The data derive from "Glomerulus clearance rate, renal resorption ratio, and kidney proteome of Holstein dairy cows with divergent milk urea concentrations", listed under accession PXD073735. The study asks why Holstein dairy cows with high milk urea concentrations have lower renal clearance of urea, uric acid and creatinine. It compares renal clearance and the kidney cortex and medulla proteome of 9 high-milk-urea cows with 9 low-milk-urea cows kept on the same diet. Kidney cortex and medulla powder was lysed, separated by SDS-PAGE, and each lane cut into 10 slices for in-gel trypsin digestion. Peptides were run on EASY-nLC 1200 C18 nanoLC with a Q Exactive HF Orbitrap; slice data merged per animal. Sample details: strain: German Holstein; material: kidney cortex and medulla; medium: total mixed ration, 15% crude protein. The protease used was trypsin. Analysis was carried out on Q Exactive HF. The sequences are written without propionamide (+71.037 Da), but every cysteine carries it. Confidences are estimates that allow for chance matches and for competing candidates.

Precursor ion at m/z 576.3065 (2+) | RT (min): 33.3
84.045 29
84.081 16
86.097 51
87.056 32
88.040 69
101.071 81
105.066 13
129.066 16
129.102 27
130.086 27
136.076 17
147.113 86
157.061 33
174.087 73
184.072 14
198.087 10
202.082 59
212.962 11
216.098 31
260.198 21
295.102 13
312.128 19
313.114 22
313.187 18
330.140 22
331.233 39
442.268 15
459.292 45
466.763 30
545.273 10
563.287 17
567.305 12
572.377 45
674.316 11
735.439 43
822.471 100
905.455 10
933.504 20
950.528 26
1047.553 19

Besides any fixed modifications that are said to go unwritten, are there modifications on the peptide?
The answer is no.

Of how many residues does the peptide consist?
The peptide is 10 residues long.

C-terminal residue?
K, that is, lysine.

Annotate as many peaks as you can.
147.113 [y1 +K], 260.198 [y2 +I], 331.233 [y3 +A], 459.292 [y4 +Q], 572.377 [y5 +I], 735.439 [y6 +Y], 822.471 [y7 +S], 950.528 [y8 +Q], 202.082 [b2 +NS], 330.140 [b3 +Q], 129.102 [y1-H2O], 130.086 [y1-NH3], 442.268 [y4-NH3], 933.504 [y8-NH3], 466.763 [y8-H2O^2], 184.072 [b2-H2O], 312.128 [b3-H2O], 313.114 [b3-NH3], 87.056 [a1], 174.087 [a2], 567.305 [precursor-H2O^2], 198.087 [int. SQ-H2O], 216.098 [int. SQ], 313.187 [int. IQA], 84.045 [Q-NH3 immonium], 84.081 [K-NH3 immonium], 86.097 [L/I immonium], 101.071 [Q immonium], 136.076 [Y immonium]

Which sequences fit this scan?
  NSQSYIQAIK (almost certain, 99%)

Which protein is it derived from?
Taurochenodeoxycholic 6 alpha-hydroxylase-like (CYP4A59, A0AAA9U1Q6), residues 213 to 222 (other genes whose proteins hold it: 1).

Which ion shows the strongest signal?
The peak at m/z 822.471 is assigned to y7, which represents the last 7 residues (SYIQAIK), charge 1+.